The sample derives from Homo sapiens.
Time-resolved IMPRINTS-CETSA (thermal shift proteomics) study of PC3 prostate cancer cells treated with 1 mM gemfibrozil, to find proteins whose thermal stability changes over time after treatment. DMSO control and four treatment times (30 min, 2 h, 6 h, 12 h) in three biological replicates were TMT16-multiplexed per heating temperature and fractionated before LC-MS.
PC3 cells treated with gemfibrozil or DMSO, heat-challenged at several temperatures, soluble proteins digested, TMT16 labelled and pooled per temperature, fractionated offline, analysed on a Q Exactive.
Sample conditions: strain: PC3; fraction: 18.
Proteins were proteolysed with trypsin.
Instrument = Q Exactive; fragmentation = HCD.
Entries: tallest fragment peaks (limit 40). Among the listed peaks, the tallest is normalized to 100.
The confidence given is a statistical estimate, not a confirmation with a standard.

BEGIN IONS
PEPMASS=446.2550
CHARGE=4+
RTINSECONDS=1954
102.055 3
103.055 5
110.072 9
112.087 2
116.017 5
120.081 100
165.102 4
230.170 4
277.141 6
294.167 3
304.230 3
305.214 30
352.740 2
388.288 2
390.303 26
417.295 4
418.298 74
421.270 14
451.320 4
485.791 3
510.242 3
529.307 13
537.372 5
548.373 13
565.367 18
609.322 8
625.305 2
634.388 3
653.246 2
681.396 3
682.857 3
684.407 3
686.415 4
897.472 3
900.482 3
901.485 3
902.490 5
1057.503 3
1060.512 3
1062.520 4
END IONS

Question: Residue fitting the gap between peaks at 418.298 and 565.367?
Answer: Gap 147.069: phenylalanine (F), residue mass 147.068.

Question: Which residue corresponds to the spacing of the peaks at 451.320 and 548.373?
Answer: The interval measures 97.053 and matches proline (P), residue mass 97.053.

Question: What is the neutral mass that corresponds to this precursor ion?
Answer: Mass (neutral) 1780.991 Da, computed as (m/z − 1.00728) × 4.

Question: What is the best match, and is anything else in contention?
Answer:
- (tmtpro)-LFC(cam)SEHRPK(tmtpro) 99%

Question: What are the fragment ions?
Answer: 102.06 = imm E, 110.07 = imm H, 112.09 = imm R-NH3, 120.08 = imm F, 294.17 = int HR, 305.21 = tag ion, 352.74 = y3^2, 390.30 = a1, 418.30 = b1, 421.27 = y4^2, 451.32 = y1, 485.79 = y5^2, 510.24 = int SEHR, 529.31 = y6^2, 537.37 = a2, 548.37 = y2, 565.37 = b2, 609.32 = y7^2, 682.86 = y8^2, 1060.51 = b6-H2O

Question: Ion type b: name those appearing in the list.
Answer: b1 and b2.

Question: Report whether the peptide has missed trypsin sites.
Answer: None were missed.